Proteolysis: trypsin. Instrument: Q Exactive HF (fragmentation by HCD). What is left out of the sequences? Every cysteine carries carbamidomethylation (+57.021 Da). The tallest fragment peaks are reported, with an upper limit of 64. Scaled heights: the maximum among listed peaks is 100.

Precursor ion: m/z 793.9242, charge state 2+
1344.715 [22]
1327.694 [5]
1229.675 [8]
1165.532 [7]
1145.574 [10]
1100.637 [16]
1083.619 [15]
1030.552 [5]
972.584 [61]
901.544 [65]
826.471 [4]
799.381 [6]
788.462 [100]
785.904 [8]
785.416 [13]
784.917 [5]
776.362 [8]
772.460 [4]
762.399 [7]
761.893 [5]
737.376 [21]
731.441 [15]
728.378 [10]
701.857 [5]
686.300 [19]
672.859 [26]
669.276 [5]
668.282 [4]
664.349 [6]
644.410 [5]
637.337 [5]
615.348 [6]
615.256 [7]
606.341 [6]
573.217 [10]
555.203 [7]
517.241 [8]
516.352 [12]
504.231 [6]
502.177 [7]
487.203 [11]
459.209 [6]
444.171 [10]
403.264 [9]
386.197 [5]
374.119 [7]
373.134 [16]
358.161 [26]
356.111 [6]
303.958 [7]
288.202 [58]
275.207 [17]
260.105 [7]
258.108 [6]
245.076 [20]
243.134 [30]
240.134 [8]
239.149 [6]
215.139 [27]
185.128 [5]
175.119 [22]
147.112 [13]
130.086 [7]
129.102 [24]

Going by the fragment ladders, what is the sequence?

The 2+ precursor ion, m/z 793.9242, has neutral mass 1585.834 Da.

The y-ion series, read from the C-terminus, with a start of 19.018 (water plus a proton):
y1 147.112: +128.094 = K
y2 275.207: +128.095 = K
y3 403.264: +128.057 = Q
y4 516.352: +113.088 = L/I
y5 644.410: +128.058 = Q
y6 731.441: +87.031 = S
y7 788.462: +57.021 = G
y8 901.544: +113.082 = L/I
y9 972.584: +71.040 = A
y10 1100.637: +128.053 = Q
y11 1229.675: +129.038 = E
y12 1344.715: +115.040 = D
From the last y ion to the intact peptide (MH+): 242.13 = a gap consistent with E + L/I, or K + N

The b ladder begins at 1.007 (a proton) and is read from the N-terminus:
b2 243.134: +242.127 = a gap consistent with E + L/I, or K + N
b3 358.161: +115.027 = D
b4 487.203: +129.042 = E
b5 615.256: +128.053 = Q
b6 686.300: +71.044 = A
b7 799.381: +113.081 = L/I

Partial sequence: [242.127]DEQALGSQLQKK. Any L could be I.

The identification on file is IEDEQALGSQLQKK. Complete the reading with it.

242.127: IE, 242.127 by calculation
The peptide's calculated mass is 1585.831 Da.

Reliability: 0.99
Assignments: 147.112 -> y(1) +K | 275.207 -> y(2) +K | 403.264 -> y(3) +Q | 516.352 -> y(4) +L | 644.410 -> y(5) +Q | 731.441 -> y(6) +S | 788.462 -> y(7) +G | 901.544 -> y(8) +L | 972.584 -> y(9) +A | 1100.637 -> y(10) +Q | 1229.675 -> y(11) +E | 615.348 -> y(11)++ | 1344.715 -> y(12) +D | 672.859 -> y(12)++ | 737.376 -> y(13)++ +E | 243.134 -> b(2) +IE | 358.161 -> b(3) +D | 487.203 -> b(4) +E | 615.256 -> b(5) +Q | 686.300 -> b(6) +A | 799.381 -> b(7) +L | 129.102 -> y(1)-H2O | 130.086 -> y(1)-NH3 | 1083.619 -> y(10)-NH3 | 606.341 -> y(11)-H2O++ | 1327.694 -> y(12)-NH3 | 664.349 -> y(12)-NH3++ | 728.378 -> y(13)-H2O++ | 668.282 -> b(6)-H2O | 669.276 -> b(6)-NH3 | 215.139 -> a(2) | 459.209 -> a(4) | 784.917 -> parent-H2O++ | 785.416 -> parent-NH3++ | 185.128 -> int AL | 245.076 -> int ED | 258.108 -> int EQ | 356.111 -> int EDE-H2O | 373.134 -> int DEQ | 374.119 -> int EDE | 444.171 -> int DEQA | 502.177 -> int EDEQ